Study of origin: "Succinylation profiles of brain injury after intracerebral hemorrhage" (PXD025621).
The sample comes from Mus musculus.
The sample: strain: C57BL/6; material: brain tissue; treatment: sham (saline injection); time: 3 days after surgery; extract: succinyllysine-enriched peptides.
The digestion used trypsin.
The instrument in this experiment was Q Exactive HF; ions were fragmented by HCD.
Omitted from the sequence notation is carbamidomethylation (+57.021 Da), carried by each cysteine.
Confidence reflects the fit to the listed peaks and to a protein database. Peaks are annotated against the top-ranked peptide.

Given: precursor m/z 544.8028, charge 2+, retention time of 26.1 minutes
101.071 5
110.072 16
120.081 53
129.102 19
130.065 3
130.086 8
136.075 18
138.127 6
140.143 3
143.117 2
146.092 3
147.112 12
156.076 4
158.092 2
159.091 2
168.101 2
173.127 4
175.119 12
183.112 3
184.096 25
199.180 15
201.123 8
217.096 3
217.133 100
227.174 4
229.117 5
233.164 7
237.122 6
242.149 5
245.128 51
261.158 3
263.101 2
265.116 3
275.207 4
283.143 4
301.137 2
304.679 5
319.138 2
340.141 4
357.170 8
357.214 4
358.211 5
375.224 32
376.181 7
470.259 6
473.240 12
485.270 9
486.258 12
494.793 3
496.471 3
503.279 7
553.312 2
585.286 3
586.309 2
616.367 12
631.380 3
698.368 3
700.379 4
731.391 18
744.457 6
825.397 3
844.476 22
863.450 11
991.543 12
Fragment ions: 147.11 [y1 +K] | 375.22 [y2 +K[+100.0160]] | 503.28 [y3 +Q] | 616.37 [y4 +I] | 731.39 [y5 +D] | 844.48 [y6 +L] | 991.54 [y7 +F] | 245.13 [b2 +PF] | 358.21 [b3 +L] | 473.24 [b4 +D] | 129.10 [y1-H2O] | 130.09 [y1-NH3] | 357.21 [y2-H2O] | 485.27 [y3-H2O] | 486.26 [y3-NH3] | 217.13 [a2] | 201.12 [LD-CO internal] | 229.12 [LD internal] | 233.16 [FL-CO internal] | 242.15 [IQ internal] | 261.16 [FL internal] | 470.26 [IQK[+100.0160] internal] | 585.29 [DIQK[+100.0160] internal] | 101.07 [imm Q] | 120.08 [imm F]
Interpretation: PFLDIQK[+100.0160]K
Match confidence: 99%
Modified residues: succinylation on K7; Calculated mass: 1087.5914 Da; Mass error: -0.3 ppm; Intensity explained: 66%; Backbone bonds with an ion: 7 of 7; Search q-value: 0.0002; Organism: Mus musculus; Precursor neutral mass: 1087.591 Da; Order taken from the database: none